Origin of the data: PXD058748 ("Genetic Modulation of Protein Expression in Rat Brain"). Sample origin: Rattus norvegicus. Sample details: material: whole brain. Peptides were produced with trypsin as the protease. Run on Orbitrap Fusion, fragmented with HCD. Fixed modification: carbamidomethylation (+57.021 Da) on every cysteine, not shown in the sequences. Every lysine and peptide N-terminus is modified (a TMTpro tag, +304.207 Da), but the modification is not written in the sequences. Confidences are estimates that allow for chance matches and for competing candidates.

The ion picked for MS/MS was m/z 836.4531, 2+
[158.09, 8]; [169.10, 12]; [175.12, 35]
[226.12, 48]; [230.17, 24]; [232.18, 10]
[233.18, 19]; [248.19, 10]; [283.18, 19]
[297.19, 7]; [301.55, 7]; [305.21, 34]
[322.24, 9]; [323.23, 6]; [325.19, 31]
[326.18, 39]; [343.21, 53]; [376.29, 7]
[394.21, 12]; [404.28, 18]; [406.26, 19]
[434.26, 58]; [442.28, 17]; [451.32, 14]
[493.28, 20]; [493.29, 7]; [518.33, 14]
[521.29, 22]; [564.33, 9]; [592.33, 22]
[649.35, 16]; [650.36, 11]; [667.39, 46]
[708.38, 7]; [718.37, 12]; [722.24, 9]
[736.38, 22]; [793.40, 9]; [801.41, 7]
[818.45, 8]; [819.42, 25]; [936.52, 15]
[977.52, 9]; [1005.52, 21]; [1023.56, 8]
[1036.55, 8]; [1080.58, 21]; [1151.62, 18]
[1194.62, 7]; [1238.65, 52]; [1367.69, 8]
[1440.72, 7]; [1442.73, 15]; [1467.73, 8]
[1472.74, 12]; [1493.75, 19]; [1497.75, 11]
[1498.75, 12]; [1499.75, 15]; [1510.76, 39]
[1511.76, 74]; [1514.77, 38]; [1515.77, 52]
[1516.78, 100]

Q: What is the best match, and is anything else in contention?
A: ESAGSTPAPQVPAR
Posterior probability: 0.99

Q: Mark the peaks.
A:
158.09 y1-NH3
169.10 int PA
175.12 y1
226.12 int PQ
305.21 intact tag
325.19 int PQV
326.18 y3-NH3
343.21 y3
394.21 int PAPQ
406.26 a1
434.26 b1
442.28 y4
493.28 int PAPQV
493.29 a2
521.29 b2
564.33 a3
592.33 b3
649.35 b4
650.36 y6-NH3
667.39 y6
708.38 a5
718.37 b5-H2O
736.38 b5
818.45 y8-NH3
819.42 b6-H2O
936.52 y9
977.52 a8
1005.52 b8
1023.56 y10
1080.58 y11
1151.62 y12
1238.65 y13

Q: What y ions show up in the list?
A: y1, y3, y4, y6, y9, y10, y11, y12 and y13.

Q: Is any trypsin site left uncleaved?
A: Missed cleavages: none.